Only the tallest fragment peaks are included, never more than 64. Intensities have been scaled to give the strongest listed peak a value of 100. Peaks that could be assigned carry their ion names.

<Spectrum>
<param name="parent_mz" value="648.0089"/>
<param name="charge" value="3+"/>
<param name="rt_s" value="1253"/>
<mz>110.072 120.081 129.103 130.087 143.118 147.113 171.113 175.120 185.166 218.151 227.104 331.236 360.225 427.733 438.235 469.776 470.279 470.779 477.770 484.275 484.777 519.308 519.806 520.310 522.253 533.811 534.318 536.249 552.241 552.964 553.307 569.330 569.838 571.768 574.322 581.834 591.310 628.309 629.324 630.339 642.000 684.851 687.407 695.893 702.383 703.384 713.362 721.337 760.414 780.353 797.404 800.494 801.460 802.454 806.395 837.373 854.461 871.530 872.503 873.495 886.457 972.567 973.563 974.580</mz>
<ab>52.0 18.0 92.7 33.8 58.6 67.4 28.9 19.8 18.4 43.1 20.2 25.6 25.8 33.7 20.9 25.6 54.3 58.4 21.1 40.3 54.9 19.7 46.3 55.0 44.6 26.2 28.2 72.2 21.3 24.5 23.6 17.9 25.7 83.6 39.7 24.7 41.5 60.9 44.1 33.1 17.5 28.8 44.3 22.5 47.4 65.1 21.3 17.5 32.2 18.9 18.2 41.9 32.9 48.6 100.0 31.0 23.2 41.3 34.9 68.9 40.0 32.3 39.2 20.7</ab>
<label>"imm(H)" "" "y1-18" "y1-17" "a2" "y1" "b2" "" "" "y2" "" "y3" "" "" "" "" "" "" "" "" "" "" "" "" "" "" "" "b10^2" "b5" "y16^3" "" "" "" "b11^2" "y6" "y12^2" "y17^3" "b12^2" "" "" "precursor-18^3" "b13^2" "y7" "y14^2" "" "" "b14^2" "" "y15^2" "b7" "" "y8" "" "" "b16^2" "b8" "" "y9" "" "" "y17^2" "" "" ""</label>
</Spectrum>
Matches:
- AVDHEVEGPHALIGADIAK (confidence 99%)
Intensity explained: 50% | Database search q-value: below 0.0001 | Protein match: Ribonuclease Y (rny, Q728D2) | Location: 372-390 | Organism: Nitratidesulfovibrio vulgaris | Residues the ladder does not order: A1-V2, V6-E7, P9-H10, A15-D16

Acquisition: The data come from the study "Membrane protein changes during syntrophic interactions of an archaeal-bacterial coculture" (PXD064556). The study covers Nitratidesulfovibrio vulgaris str. Hildenborough and Methanococcus maripaludis S2. Sample conditions: material: whole cells; medium: CCMA medium, anaerobic, 37 °C; time: stationary phase. For digestion, trypsin was used. These are HCD spectra acquired on Orbitrap Exploris 480.